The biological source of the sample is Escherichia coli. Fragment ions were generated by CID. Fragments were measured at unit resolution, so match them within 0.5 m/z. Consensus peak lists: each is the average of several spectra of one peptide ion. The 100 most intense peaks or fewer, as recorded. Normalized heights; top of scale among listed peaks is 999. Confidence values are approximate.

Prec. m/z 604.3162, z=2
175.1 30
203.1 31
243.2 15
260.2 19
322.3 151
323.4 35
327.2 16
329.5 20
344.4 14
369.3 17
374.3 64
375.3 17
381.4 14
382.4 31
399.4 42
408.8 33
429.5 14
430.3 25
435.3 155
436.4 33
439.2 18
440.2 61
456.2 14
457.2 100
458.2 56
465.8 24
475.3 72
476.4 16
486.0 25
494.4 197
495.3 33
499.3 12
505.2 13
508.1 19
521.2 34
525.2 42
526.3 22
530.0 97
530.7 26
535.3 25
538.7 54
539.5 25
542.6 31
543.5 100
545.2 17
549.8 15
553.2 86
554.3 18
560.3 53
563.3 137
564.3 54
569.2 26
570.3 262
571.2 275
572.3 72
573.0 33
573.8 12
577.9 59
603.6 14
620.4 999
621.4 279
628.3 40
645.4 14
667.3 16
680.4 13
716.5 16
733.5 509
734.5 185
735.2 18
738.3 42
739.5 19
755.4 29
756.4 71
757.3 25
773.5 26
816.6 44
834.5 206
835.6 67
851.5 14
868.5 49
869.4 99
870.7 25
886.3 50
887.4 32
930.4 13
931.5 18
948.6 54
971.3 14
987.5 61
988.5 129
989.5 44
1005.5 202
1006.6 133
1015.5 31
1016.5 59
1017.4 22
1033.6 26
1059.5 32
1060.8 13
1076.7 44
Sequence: MAGNTIGQLFR - very high
Modifications: none
Chemical formula: C52H86N16O15S
Calculated monoisotopic mass: 1206.6179 Da
Intensity explained: 76%
Protein: Chorismate synthase (aroC, P12008)
Organism: Escherichia coli
Residues the ladder does not order: none
Identified fragments: b2 203.1 | y2 322.3 | b4 374.3 | b4 M+1 375.3 | y3 435.3 | y3 M+1 436.4 | b5-H2O 457.2 | b5 475.3 | b5 M+1 476.4 | y9-H2O(2+) 494.4 | y10-H2O(2+) 530.0 | y4 563.3 | y4 M+1 564.3 | b6-H2O 570.3 | b6-NH3 571.2 | b6-NH3 M+1 572.3 | y5 620.4 | y5 M+1 621.4 | b7-NH3 628.3 | y6 733.5 | y6 M+1 734.5 | b8-H2O 755.4 | b8-NH3 756.4 | b8-NH3 M+1 757.3 | b8 773.5 | y7-H2O 816.6 | y7 834.5 | y7 M+1 835.6 | b9-H2O 868.5 | b9-NH3 869.4 | y8 948.6 | y9-H2O 987.5 | y9-NH3 988.5 | y9-NH3 M+1 989.5 | y9 1005.5 | y9 M+1 1006.6 | b10-H2O 1015.5 | b10-NH3 1016.5 | b10-NH3 M+1 1017.4 | b10 1033.6 | y10 1076.7